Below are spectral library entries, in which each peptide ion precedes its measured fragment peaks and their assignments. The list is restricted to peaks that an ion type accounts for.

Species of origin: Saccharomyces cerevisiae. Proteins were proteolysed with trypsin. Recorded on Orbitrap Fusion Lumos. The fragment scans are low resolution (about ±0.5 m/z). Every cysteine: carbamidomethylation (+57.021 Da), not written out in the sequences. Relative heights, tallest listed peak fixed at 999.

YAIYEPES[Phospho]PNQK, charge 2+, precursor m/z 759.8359
[
147.07:77 [y1]
207.16:540 [a2]
235.15:999 [b2]
257.18:113 [y2-18]
258.23:130 [y2-17]
275.29:96 [y2]
348.18:270 [b3]
391.20:78 [y7-98^2]
483.25:82 [a4]
486.26:485 [y4]
487.31:147 [y4 13C]
537.28:89 [y9-98^2]
555.32:483 [y5-98]
556.21:134 [y5-98 13C]
635.23:82 [y5-18]
653.13:171 [y5]
684.28:73 [y6-98]
781.44:907 [y7-98]
879.37:507 [y7]
880.32:116 [y7 13C]
910.43:183 [y8-98]
990.48:69 [y8-18]
1073.49:318 [y9-98]
1074.55:102 [y9-98 13C]
1171.49:64 [y9]
1186.62:94 [y10-98]
]
Match probability: 0.99